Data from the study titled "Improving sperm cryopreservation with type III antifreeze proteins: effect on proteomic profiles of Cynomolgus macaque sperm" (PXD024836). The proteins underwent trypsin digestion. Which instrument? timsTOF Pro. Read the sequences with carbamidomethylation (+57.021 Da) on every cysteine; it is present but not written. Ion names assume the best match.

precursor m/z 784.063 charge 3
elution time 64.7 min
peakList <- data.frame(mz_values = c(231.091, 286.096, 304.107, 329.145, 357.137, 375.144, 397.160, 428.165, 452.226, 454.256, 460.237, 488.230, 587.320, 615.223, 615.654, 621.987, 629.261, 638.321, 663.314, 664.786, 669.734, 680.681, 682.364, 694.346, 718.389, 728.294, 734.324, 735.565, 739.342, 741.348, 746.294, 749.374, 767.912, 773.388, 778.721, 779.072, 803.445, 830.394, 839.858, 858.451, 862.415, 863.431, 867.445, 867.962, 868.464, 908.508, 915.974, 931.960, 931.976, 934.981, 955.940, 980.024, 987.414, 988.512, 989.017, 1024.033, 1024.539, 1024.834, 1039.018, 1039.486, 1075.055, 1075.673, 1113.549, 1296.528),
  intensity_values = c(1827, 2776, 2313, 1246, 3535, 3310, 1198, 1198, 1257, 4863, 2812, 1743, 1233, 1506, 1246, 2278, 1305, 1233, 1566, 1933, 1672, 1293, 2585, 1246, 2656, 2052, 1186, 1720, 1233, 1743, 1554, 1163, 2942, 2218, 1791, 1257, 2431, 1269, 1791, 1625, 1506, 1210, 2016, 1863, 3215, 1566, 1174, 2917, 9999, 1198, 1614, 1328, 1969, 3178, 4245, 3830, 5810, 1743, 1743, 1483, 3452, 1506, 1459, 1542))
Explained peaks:
b4-H2O 357.137
b4 375.144
y7^2 454.256
a5 460.237
b5 488.230
y11^2 682.364
y15-H2O^2 858.451
y16^2 931.976
y17^2 988.512
y17^2 13C 989.017
y18^2 1024.033
y18^2 13C 1024.539
Peptide: SDTALEEAVAEVLDHRPIEQK, 90%
Calculated mass: 2349.1812 Da
Cleavages seen: 5 of 20
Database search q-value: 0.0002
Order not shown by the fragments: S1-T3, E6-A10, E11-D14, H15-K21